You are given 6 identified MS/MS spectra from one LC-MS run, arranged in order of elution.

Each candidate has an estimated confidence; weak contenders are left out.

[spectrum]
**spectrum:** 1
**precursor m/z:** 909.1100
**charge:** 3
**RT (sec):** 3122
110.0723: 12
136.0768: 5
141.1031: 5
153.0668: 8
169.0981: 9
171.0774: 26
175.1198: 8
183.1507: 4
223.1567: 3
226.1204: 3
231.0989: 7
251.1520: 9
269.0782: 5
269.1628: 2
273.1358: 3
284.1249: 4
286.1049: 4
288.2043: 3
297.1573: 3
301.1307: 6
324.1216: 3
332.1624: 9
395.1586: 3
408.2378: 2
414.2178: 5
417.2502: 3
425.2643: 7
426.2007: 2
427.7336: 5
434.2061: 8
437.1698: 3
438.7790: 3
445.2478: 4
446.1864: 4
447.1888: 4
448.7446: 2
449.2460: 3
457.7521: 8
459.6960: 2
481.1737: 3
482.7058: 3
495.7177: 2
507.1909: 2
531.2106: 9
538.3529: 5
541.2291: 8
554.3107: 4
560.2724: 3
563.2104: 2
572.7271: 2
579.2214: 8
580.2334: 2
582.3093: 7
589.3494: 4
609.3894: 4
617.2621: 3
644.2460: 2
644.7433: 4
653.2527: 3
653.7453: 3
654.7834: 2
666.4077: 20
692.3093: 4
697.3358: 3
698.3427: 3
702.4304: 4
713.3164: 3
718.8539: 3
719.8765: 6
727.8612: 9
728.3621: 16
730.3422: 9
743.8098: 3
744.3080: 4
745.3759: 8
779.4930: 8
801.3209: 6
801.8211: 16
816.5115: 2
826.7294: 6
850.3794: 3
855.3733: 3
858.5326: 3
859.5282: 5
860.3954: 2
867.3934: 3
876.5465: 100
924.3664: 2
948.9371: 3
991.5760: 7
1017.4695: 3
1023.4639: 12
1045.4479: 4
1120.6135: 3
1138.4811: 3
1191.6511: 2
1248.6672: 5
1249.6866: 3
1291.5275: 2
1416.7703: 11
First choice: (+42.01)-EDPAYLHYYDPAGAEDPLGAIHLR
Probability: 99%
Could also be: -
Modifications: acetylation on the N-terminus; Matched intensity: 49%; Backbone bonds with an ion: 13 of 23
Fragment assignments:
110.0723  imm(H)
136.0768  imm(Y)
175.1198  y1
226.1204  internal-PAG
269.0782  b2-H2O
284.1249  internal-DPA
288.2043  y2
297.1573  internal-PAGA
332.1624  internal-PAY
408.2378  y3-NH3
414.2178  internal-YLH
425.2643  y3
426.2007  internal-PAGAE
437.1698  b4-H2O
438.7790  y8++
445.2478  internal-PAYL
447.1888  internal-DPAY
538.3529  y4
541.2291  internal-PAGAED
579.2214  internal-HYYD
582.3093  internal-PAYLH
589.3494  internal-PLGAIH
609.3894  y5
666.4077  y6
713.3164  b6-H2O
745.3759  internal-PAYLHY
779.4930  y7
850.3794  b7-H2O
859.5282  y8-NH3
876.5465  y8
991.5760  y9
1120.6135  y10
1191.6511  y11
1248.6672  y12
1291.5275  b10-H2O
1416.7703  y14

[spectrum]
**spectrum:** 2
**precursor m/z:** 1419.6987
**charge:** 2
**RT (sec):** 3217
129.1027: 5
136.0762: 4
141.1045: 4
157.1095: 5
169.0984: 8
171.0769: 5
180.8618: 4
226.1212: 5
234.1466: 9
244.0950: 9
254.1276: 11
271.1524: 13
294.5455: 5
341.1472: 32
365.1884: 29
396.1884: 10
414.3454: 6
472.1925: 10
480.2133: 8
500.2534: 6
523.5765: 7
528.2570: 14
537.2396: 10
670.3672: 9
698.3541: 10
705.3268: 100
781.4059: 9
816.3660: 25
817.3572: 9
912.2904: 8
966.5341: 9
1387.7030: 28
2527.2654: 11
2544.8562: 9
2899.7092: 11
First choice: NRQEGLM(+15.99)IASSLLNEGYLQPAGDMSK
Probability: 90%
Could also be: -
Modifications: oxidation on M7; Matched intensity: 75%; Backbone bonds with an ion: 8 of 25
Fragment assignments:
129.1027  y1-H2O
136.0762  imm(Y)
141.1045  internal-PA-CO
169.0984  internal-PA
226.1212  internal-QP
234.1466  y2
244.0950  internal-NE
254.1276  b2-NH3
271.1524  b2
341.1472  internal-PAGD
365.1884  y3
472.1925  internal-PAGDM
480.2133  y4
528.2570  b4
537.2396  y5
670.3672  a6
698.3541  b6
705.3268  y7
816.3660  y8-NH3
1387.7030  precursor-CH4SO++

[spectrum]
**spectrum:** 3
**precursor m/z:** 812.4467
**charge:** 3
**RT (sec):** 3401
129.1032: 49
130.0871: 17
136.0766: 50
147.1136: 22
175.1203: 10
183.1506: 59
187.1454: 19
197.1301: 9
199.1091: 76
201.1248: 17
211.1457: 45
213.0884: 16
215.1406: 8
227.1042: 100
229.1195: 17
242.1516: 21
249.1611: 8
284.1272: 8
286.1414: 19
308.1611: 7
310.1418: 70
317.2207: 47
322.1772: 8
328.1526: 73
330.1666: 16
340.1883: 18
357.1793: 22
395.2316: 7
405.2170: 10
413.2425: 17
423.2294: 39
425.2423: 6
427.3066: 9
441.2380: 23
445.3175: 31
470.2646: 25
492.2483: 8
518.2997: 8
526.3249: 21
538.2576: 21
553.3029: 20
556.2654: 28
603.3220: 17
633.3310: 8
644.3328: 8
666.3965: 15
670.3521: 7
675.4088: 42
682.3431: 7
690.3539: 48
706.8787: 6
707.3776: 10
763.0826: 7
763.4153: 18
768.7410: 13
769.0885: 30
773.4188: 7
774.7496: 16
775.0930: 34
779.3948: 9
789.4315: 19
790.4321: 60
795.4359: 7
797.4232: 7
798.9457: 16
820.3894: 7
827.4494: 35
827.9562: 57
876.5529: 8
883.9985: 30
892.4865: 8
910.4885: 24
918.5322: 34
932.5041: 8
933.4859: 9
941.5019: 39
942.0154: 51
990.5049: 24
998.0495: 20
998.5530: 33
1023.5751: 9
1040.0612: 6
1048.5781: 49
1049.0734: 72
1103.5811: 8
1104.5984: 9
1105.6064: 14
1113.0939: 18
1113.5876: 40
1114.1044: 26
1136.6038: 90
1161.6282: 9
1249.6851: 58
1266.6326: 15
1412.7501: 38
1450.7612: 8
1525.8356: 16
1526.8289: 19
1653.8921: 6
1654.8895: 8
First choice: LPETIDLGALYLSMKDTEKGIK
Probability: 99%
Could also be: -
Modifications: none; Matched intensity: 76%; Backbone bonds with an ion: 18 of 21
Fragment assignments:
129.1032  y1-H2O
130.0871  y1-NH3
136.0766  imm(Y)
147.1136  y1
183.1506  a2
187.1454  internal-TI-CO
197.1301  internal-TI-H2O
199.1091  internal-PE-CO
201.1248  internal-LS
211.1457  b2
215.1406  internal-TI
227.1042  internal-PE
229.1195  internal-ID
242.1516  internal-LGA
286.1414  internal-DLG
310.1418  internal-PET-H2O
317.2207  y3
322.1772  b3-H2O
328.1526  internal-PET
330.1666  internal-TID
340.1883  b3
357.1793  internal-DLGA
405.2170  internal-GALY
413.2425  a4
423.2294  b4-H2O
427.3066  y4-H2O
441.2380  b4
445.3175  y4
556.2654  internal-PETID
675.4088  y6
706.8787  y12++
707.3776  y12++ 13C
763.4153  y13++
773.4188  y7-NH3
774.7496  y21+++
790.4321  y7
798.9457  y14++
827.4494  y15++
827.9562  y15++ 13C
883.9985  y16++
892.4865  b9-H2O
910.4885  b9
918.5322  y8
932.5041  y17-H2O++
941.5019  y17++
998.0495  y18++
998.5530  y18++ 13C
1023.5751  b10
1040.0612  y19-NH3++
1048.5781  y19++
1049.0734  y19++ 13C
1104.5984  y20-NH3++
1113.0939  y20++
1113.5876  y20++ 13C
1136.6038  y10
1161.6282  y21++
1249.6851  y11
1412.7501  y12
1525.8356  y13
1526.8289  y13 13C
1653.8921  y15
1654.8895  y15 13C

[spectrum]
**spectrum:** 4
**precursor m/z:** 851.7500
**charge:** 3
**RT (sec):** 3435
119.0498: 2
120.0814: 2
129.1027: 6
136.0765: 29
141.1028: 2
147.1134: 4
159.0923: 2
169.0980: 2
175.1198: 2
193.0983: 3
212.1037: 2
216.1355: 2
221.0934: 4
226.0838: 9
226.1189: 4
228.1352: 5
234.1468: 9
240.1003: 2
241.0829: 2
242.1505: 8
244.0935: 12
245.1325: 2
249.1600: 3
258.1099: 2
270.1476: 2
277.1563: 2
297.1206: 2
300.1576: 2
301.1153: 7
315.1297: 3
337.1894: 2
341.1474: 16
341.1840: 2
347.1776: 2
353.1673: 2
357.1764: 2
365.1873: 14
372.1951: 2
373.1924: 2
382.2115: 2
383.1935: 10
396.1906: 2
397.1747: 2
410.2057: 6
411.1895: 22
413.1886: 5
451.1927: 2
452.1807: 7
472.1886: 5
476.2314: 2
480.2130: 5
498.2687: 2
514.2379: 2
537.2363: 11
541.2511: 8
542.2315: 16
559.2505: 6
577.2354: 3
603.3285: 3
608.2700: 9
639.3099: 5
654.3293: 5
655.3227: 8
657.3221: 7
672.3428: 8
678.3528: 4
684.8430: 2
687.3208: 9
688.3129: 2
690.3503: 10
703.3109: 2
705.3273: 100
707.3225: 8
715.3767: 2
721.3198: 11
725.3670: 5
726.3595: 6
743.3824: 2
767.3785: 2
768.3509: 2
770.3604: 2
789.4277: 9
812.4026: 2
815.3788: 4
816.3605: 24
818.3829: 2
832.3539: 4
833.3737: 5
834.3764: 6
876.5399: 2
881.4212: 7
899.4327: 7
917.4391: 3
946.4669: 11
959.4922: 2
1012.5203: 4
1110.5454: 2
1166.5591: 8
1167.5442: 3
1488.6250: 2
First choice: QEGLMIASSLLN(+0.98)EGYLQPAGDMSK
Probability: 90%
Could also be: QEGLMIASSLLNEGYLQPAGDMSK as its M+1 isotope (5%)
Modifications: deamidation on N12; Matched intensity: 71%; Backbone bonds with an ion: 16 of 23
Fragment assignments for the first candidate:
129.1027  y1-H2O
136.0765  imm(Y)
141.1028  internal-PA-CO
147.1134  y1
169.0980  internal-PA
193.0983  internal-GY-CO
216.1355  y2-H2O
221.0934  internal-GY
226.1189  internal-QP
234.1468  y2
240.1003  b2-H2O
241.0829  b2-NH3
242.1505  internal-LQ
244.0935  internal-AGD
245.1325  internal-LM
249.1600  internal-YL-CO
258.1099  b2
277.1563  internal-YL
297.1206  b3-H2O
300.1576  internal-EGL
315.1297  b3
341.1474  internal-PAGD
347.1776  y3-H2O
353.1673  y7++
365.1873  y3
410.2057  b4-H2O
411.1895  b4-NH3
472.1886  internal-PAGDM
480.2130  y4
537.2363  y5
541.2511  b5-H2O
542.2315  b5-NH3
559.2505  b5
608.2700  y6
654.3293  b6-H2O
655.3227  b6-NH3
672.3428  b6
687.3208  y7-H2O
705.3273  y7
725.3670  b7-H2O
726.3595  b7-NH3
743.3824  b7
812.4026  b8-H2O
815.3788  y8-H2O
816.3605  y8-NH3
833.3737  y8
899.4327  b9-H2O
917.4391  b9
946.4669  y9
1012.5203  b10-H2O
1166.5591  y11

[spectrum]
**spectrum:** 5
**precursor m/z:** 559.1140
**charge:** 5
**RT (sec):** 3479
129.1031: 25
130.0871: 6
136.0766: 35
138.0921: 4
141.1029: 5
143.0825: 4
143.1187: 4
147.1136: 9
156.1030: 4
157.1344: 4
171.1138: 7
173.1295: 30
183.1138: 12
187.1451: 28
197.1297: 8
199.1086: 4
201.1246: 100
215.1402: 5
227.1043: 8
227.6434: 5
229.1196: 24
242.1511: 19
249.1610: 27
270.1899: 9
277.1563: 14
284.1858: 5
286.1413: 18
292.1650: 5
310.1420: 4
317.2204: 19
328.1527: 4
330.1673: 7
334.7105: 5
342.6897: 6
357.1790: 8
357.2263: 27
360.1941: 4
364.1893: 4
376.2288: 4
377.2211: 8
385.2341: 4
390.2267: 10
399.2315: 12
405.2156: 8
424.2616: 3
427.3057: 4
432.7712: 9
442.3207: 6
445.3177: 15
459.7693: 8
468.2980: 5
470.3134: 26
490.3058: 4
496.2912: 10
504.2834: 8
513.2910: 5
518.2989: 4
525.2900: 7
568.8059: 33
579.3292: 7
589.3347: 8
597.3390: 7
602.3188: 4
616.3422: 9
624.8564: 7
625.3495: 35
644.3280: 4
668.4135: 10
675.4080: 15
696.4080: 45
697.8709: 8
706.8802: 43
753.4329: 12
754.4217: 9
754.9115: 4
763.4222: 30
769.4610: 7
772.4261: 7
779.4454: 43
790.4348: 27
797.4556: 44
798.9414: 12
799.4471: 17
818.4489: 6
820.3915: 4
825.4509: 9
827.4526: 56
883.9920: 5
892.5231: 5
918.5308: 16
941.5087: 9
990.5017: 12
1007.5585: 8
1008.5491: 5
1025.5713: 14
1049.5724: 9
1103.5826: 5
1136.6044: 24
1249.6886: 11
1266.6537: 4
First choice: SIRLPETIDLGALYLSMKDTEKGIK
Probability: 99%
Could also be: -
Modifications: none; Matched intensity: 87%; Backbone bonds with an ion: 21 of 24
Fragment assignments:
129.1031  y1-H2O
130.0871  y1-NH3
136.0766  imm(Y)
143.1187  internal-LG-CO
147.1136  y1
171.1138  internal-LG
173.1295  a2
183.1138  b2-H2O
187.1451  internal-TI-CO
197.1297  internal-TI-H2O
199.1086  internal-PE-CO
201.1246  b2
215.1402  internal-TI
227.1043  internal-PE
229.1196  internal-ID
242.1511  internal-LGA
249.1610  internal-LY-CO
277.1563  internal-LY
284.1858  b5++
286.1413  internal-DLG
310.1420  internal-PET-H2O
317.2204  y3
328.1527  internal-PET
330.1673  internal-TID
357.1790  internal-DLGA
357.2263  b3
364.1893  internal-YLS
390.2267  b7-H2O++
399.2315  b7++
405.2156  internal-GALY
427.3057  y4-H2O
445.3177  y4
459.7693  y8++
470.3134  b4
496.2912  internal-RLPE
504.2834  b9-H2O++
513.2910  b9++
525.2900  y9++
568.8059  y10++
589.3347  b11-H2O++
616.3422  y11-H2O++
624.8564  b12-H2O++
625.3495  y11++
668.4135  a6
675.4080  y6
696.4080  b6
697.8709  y12-H2O++
706.8802  y12++
754.4217  y13-H2O++
754.9115  y13-NH3++
763.4222  y13++
769.4610  a7
772.4261  y7-H2O
779.4454  b7-H2O
790.4348  y7
797.4556  b7
798.9414  y14++
799.4471  y14++ 13C
818.4489  y15-H2O++
827.4526  y15++
883.9920  y16++
892.5231  b8-H2O
918.5308  y8
941.5087  y17++
1007.5585  b9-H2O
1008.5491  b9-NH3
1025.5713  b9
1049.5724  y9
1136.6044  y10
1249.6886  y11

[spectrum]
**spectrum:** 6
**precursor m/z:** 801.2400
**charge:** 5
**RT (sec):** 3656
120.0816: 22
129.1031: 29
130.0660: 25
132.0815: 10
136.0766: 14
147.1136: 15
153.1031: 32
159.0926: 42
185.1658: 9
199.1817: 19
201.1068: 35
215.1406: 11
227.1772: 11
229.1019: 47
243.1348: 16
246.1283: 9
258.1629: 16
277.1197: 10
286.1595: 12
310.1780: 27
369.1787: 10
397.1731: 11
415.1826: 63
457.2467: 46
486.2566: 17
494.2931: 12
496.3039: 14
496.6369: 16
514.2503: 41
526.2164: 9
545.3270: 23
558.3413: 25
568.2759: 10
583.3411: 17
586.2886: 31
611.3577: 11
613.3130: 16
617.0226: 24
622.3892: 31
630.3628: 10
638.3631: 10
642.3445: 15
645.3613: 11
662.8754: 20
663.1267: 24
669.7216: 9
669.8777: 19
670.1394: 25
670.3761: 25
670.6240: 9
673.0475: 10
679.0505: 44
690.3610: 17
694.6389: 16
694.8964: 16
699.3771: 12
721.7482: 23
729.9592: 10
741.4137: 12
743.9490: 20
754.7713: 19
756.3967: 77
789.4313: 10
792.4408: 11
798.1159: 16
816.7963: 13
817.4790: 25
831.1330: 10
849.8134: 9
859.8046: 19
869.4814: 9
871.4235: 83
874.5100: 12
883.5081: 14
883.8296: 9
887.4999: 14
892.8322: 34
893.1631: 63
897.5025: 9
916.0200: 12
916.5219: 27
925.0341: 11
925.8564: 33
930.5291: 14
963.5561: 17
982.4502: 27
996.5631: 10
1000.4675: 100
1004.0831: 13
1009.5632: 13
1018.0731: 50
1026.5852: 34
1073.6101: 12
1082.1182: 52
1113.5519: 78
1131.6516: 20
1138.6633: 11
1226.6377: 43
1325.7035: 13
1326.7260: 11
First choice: RIREGYLVKKGSVFNTWKPMWVVLLEDGIEFYK as its M+1 isotope
Probability: 90%
Could also be: -
Modifications: none; Matched intensity: 69%; Backbone bonds with an ion: 21 of 32
Fragment assignments:
120.0816  imm(F)
129.1031  y1-H2O
136.0766  imm(Y)
147.1136  y1
159.0926  imm(W)
199.1817  internal-LL-CO
201.1068  internal-PM-CO
215.1406  internal-LE-CO
227.1772  internal-LL
229.1019  internal-PM
243.1348  internal-LE
277.1197  internal-EF
310.1780  y2
415.1826  internal-PMW
457.2467  y3
494.2931  b8++
496.3039  b13+++
496.6369  b13+++ 13C
514.2503  internal-PMWV
545.3270  b14+++
558.3413  b9++
568.2759  y4-H2O
583.3411  b15+++
586.2886  y4
617.0226  b16+++
622.3892  b10++
679.0505  b17+++
699.3771  y5
721.7482  b18+++
743.9490  b13++
756.3967  y6
817.4790  b14++
859.8046  b21+++
871.4235  y7
874.5100  b15++
892.8322  b22+++
893.1631  b22+++ 13C
916.0200  b16-H2O++
916.5219  b16-NH3++
925.0341  b16++
925.8564  b23+++
963.5561  b24+++
982.4502  y8-H2O
1000.4675  y8
1009.5632  b17-NH3++
1018.0731  b17++
1073.6101  b18-NH3++
1082.1182  b18++
1113.5519  y9
1226.6377  y10
1325.7035  y11

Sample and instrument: Organism of origin: Homo sapiens. Peptides were produced with trypsin as the protease. Ions fragmented via HCD.